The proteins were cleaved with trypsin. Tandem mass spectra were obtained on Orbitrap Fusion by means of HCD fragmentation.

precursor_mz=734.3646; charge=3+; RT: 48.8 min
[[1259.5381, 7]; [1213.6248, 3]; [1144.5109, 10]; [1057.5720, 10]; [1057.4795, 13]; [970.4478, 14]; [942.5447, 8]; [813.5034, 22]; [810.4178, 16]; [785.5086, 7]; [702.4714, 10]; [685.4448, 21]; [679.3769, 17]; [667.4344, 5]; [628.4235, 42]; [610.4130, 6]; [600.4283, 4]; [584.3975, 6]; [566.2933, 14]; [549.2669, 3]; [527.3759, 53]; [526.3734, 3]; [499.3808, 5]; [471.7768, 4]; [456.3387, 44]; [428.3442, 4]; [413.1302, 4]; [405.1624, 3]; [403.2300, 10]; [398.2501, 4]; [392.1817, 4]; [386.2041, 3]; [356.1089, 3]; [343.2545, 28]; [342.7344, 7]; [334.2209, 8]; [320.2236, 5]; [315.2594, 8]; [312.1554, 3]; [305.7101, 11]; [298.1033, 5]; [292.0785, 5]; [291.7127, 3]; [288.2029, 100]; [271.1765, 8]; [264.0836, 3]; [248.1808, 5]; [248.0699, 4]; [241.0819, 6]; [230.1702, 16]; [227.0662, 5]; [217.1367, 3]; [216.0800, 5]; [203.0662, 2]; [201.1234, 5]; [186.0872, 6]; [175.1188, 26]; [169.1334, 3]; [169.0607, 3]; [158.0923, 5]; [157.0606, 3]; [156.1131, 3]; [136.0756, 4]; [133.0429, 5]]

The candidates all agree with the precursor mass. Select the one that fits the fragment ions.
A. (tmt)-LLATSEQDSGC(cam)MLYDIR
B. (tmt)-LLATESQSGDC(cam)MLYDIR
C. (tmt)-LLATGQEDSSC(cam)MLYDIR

C, namely (tmt)-LLATGQEDSSC(cam)MLYDIR. The counts of b and y ions that match are 11 for A, 11 for B and 18 for C.

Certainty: 0.99
Peak assignments: 133.0429 is immonium C(cam), 136.0756 is immonium Y, 158.0923 is y1-NH3, 175.1188 is y1, 186.0872 is internal GQ, 203.0662 is internal DS, 230.1702 is intact tag, 248.0699 is internal SC(cam), 264.0836 is internal C(cam)M-CO, 271.1765 is y2-NH3, 288.2029 is y2, 292.0785 is internal C(cam)M, 315.2594 is a1, 343.2545 is b1, 386.2041 is y3-NH3, 392.1817 is internal LYD, 403.2300 is y3, 405.1624 is internal C(cam)ML, 428.3442 is a2, 456.3387 is b2, 499.3808 is a3, 527.3759 is b3, 549.2669 is y4-NH3, 566.2933 is y4, 600.4283 is a4, 610.4130 is b4-H2O, 628.4235 is b4, 667.4344 is b5-H2O, 679.3769 is y5, 685.4448 is b5, 785.5086 is a6, 810.4178 is y6, 813.5034 is b6, 942.5447 is b7, 970.4478 is y7, 1057.4795 is y8, 1057.5720 is b8, 1144.5109 is y9, 1213.6248 is b10-H2O, 1259.5381 is y10